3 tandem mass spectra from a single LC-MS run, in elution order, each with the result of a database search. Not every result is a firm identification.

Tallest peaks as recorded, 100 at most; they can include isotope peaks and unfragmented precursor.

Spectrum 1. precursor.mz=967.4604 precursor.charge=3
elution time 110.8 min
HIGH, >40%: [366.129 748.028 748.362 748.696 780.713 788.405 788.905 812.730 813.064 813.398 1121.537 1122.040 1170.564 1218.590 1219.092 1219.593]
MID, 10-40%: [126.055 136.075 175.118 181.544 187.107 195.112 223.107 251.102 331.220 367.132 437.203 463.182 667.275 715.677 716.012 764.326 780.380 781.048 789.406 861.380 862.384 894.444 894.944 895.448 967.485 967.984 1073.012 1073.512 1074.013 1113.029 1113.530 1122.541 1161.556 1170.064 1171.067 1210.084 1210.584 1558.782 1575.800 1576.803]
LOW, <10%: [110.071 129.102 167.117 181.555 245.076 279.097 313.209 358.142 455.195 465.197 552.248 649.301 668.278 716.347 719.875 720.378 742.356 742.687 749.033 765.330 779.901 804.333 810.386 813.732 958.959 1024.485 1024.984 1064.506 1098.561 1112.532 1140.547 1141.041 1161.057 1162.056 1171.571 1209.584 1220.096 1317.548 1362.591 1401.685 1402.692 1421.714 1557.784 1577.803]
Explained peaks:
- 175.118: y(1)
- 331.220: y(2)
- 719.875: y(11)++
- 1575.800: y(12)
- 788.405: y(12)++
- 894.444: y(14)++
- 958.959: y(15)++
- 1024.485: y(16)++
- 1073.012: y(17)++
- 1121.537: y(18)++
- 1170.064: y(19)++
- 1218.590: y(20)++
- 251.102: b(2)
- 366.129: b(3)
- 465.197: b(4)
- 313.209: y(2)-H2O
- 1421.714: y(11)-NH3
- 1557.784: y(12)-H2O
- 1558.782: y(12)-NH3
- 1064.506: y(17)-NH3++
- 1112.532: y(18)-H2O++
- 1161.057: y(19)-H2O++
- 1161.556: y(19)-NH3++
- 1209.584: y(20)-H2O++
- 1210.084: y(20)-NH3++
- 223.107: a(2)
- 437.203: a(4)
- 167.117: int PP-CO
- 195.112: int PP
- 279.097: int YD
- 358.142: int PME
- 455.195: int PPME
- 552.248: int PPPME
- 649.301: int PPPPME
- 667.275: int PPMEPD
- 110.071: imm H
- 136.075: imm Y
- 367.132: b(3) iso1
- 668.278: int PPMEPD iso1
- 720.378: y(11)++ iso1
- 788.905: y(12)++ iso1
- 789.406: y(12)++ iso2
- 894.944: y(14)++ iso1
- 895.448: y(14)++ iso2
- 1024.984: y(16)++ iso1
- 1073.512: y(17)++ iso1
- 1074.013: y(17)++ iso2
- 1113.029: y(18)-H2O++ iso1
- 1113.530: y(18)-H2O++ iso2
- 1122.040: y(18)++ iso1
- 1122.541: y(18)++ iso2
- 1162.056: y(19)-NH3++ iso1
- 1170.564: y(19)++ iso1
- 1171.067: y(19)++ iso2
- 1171.571: y(19)++ iso3
- 1210.584: y(20)-NH3++ iso1
- 1219.092: y(20)++ iso1
- 1219.593: y(20)++ iso2
- 1220.096: y(20)++ iso3
- 1576.803: y(12) iso1
- 1577.803: y(12) iso2
Possible peptides:
- SYDVPPPPMEPDHPFYSNISK(+56.03)DRR (prob. 85%)
Modified residues: propionylation on K21 | Calculated monoisotopic mass: 2899.3599 Da | Precursor neutral mass: 2899.359 Da

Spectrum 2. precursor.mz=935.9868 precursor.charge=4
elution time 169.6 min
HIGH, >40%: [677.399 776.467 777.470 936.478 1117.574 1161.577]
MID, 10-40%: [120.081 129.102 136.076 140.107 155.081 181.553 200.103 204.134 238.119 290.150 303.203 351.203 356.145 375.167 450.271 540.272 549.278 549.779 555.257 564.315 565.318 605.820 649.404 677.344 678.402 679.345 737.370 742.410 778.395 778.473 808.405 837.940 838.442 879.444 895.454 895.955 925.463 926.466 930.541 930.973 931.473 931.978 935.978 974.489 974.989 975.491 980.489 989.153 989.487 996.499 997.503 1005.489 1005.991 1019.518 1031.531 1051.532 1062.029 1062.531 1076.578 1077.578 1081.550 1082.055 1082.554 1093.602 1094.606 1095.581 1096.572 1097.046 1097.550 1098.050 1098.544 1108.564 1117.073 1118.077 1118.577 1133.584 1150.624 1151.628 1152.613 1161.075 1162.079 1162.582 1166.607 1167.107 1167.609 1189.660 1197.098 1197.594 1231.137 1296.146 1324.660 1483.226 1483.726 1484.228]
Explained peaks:
- 679.345: y(6)
- 1076.578: y(10)
- 1189.660: y(11)
- 895.454: y(16)++
- 930.973: y(17)++
- 974.489: y(18)++
- 1081.550: y(20)++
- 1117.073: y(21)++
- 1166.607: y(22)++
- 742.410: b(7)
- 1097.550: b(10)
- 549.278: b(10)++
- 605.820: b(11)++
- 1062.029: b(21)++
- 808.405: b(23)+++
- 129.102: y(1)-H2O
- 1108.564: y(21)-NH3++
- 540.272: b(10)-H2O++
- 1324.660: b(25)-NH3++
- 356.145: int PEE
- 549.779: b(10)++ iso1
- 895.955: y(16)++ iso1
- 931.473: y(17)++ iso1
- 931.978: y(17)++ iso2
- 974.989: y(18)++ iso1
- 975.491: y(18)++ iso2
- 1062.531: b(21)++ iso1
- 1077.578: y(10) iso1
- 1082.055: y(20)++ iso1
- 1082.554: y(20)++ iso2
- 1098.544: b(10) iso1
- 1117.574: y(21)++ iso1
- 1118.077: y(21)++ iso2
- 1118.577: y(21)++ iso3
- 1167.107: y(22)++ iso1
- 1167.609: y(22)++ iso2
Possible peptides:
- QSKPVTTPEEIAQVATISANGDK(+57.02)EIGNIISDAMKK (prob. 55%)
- QSKPVTTPEEIAQVATISANGD(+57.02)KEIGNIISDAMKK (prob. 10%)
- QSKPVTTPEEIAQVATISANGDKE(+57.02)IGNIISDAMKK (prob. 5%)
Precursor neutral mass: 3739.918 Da

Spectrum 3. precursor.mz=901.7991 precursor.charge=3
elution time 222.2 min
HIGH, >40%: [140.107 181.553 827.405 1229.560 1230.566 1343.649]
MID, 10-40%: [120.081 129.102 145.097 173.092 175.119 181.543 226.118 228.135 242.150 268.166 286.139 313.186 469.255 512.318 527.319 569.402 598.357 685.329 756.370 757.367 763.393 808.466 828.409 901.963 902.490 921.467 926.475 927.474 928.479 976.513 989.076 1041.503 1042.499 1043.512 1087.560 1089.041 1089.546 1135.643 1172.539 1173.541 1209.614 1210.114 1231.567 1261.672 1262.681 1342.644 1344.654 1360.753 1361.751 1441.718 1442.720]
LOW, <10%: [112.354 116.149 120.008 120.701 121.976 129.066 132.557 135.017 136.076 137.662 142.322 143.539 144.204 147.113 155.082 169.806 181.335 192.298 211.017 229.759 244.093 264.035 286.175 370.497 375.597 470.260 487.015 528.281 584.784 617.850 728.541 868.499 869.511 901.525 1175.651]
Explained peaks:
- 175.119: y(1)
- 469.255: y(3)
- 685.329: y(5)
- 756.370: y(6)
- 827.405: y(7)
- 926.475: y(8)
- 1041.503: y(9)
- 1172.539: y(10)
- 1229.560: y(11)
- 1342.644: y(12)
- 1441.718: y(13)
- 1209.614: y(22)++
- 173.092: b(2)
- 286.175: b(3)
- 1262.681: b(12)
- 1361.751: b(13)
- 155.082: b(2)-H2O
- 268.166: b(3)-H2O
- 145.097: a(2)
- 129.066: int AG
- 242.150: int AIG
- 286.139: int DVA
- 120.081: imm F
- 136.076: imm Y
- 757.367: y(6) iso1
- 828.409: y(7) iso1
- 927.474: y(8) iso1
- 928.479: y(8) iso2
- 1042.499: y(9) iso1
- 1173.541: y(10) iso1
- 1210.114: y(22)++ iso1
- 1230.566: y(11) iso1
- 1231.567: y(11) iso2
- 1343.649: y(12) iso1
- 1344.654: y(12) iso2
- 1442.720: y(13) iso1
Possible peptides:
- TAIGKAGYTDK(+57.02)VVIGMDVAASEFFR (prob. 30%)
- TAIGK(+57.02)AGYTDKVVIGMDVAASEFFR (prob. 30%)
- TAIGKAGYTD(+57.02)KVVIGMDVAASEFFR (prob. 5%)
Precursor neutral mass: 2702.375 Da

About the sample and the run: Species listed for the study: Escherichia coli and Homo sapiens. Experimental condition: strain: A549; material: cells; treatment: no fixation; dose: 1 mM labeling reagent; time: 30 min labeling; medium: Ham's F-12K with 10% FBS. Enzymatic digestion was performed using trypsin. Measured on Orbitrap Eclipse (HCD).